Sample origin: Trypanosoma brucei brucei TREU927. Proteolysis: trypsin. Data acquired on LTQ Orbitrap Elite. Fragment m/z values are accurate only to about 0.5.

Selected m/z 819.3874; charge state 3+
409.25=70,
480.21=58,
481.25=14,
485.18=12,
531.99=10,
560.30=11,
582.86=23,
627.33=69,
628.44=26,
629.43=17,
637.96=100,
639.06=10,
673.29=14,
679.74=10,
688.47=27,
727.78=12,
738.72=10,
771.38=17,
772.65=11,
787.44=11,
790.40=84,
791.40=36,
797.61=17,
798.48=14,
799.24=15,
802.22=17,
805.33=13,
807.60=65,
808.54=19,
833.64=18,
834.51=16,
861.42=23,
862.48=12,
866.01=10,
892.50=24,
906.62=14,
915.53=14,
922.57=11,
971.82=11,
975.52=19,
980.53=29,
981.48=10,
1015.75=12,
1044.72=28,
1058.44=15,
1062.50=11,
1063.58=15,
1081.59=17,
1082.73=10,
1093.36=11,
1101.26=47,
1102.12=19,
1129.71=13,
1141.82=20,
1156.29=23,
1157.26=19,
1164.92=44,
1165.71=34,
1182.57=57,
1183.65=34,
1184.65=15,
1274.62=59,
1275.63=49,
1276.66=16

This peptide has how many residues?
Residue count: 22.

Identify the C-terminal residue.
Arginine, i.e. R.

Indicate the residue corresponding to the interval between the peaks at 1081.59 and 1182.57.
It works out to 100.98, which fits threonine (T) (residue mass 101.05).

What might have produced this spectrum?
KAAASMLC(+57.02)FTTPDSNAYFAPHR
Posterior probability: 99%

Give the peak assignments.
y11++ (637.96), y6 (790.40), y3 (409.25), y5 (627.33), y11 (1274.62), y4 (480.21), b11 (1182.57), y11 isotope (1275.63), y21++ (1164.92), y6 isotope (791.40), b11 isotope (1183.65), y12++ (688.47), y5 isotope (628.44), y15++ (892.50), b11-H2O++ (582.86), y7 (861.42), b21++ (1141.82), y8 (975.52), b10 (1081.59), y18++ (1058.44), y4 isotope (481.25), b17++ (915.53), b7 (673.29), y7 isotope (862.48), y9 (1062.50), b6 (560.30), y9++ (531.99), b10 isotope (1082.73)

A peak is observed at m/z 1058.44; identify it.
The peak at m/z 1058.44 belongs to y18++, i.e. the last 18 residues (SMLCFTTPDSNAYFAPHR), charge 2+.

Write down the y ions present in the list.
y3, y4, y5, y6, y7, y8, y9, y11, y12, y15, y18 and y21.